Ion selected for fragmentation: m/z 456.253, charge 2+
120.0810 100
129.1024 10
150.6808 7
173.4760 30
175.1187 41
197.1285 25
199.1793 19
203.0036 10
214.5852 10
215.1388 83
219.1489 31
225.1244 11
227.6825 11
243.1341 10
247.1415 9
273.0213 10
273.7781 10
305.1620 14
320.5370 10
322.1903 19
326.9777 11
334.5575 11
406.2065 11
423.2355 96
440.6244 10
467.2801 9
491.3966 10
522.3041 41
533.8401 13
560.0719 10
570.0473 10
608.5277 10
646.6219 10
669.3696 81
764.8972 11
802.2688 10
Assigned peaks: y1 +R at 175.1187, y2 +F at 322.1903, y3 +T at 423.2355, y4 +V at 522.3041, y5 +F at 669.3696, b2 +EI at 243.1341, y2-NH3 at 305.1620, y3-NH3 at 406.2065, b2-H2O at 225.1244, a2 at 215.1388, immonium F at 120.0810
Call: EIFVTFR
Certainty: secure, 99%
Backbone bonds with an ion: 5 of 6 | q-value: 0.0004 | From protein: DnaJ homolog subfamily A member 3, mitochondrial (Dnaja3, Q99M87) | Protein's organism: Mus musculus | Observed mass: 910.491 Da

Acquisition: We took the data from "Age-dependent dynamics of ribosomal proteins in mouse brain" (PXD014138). The sample was taken from Mus musculus. The peptides come from proteins digested with trypsin. For these measurements the instrument was Orbitrap Fusion.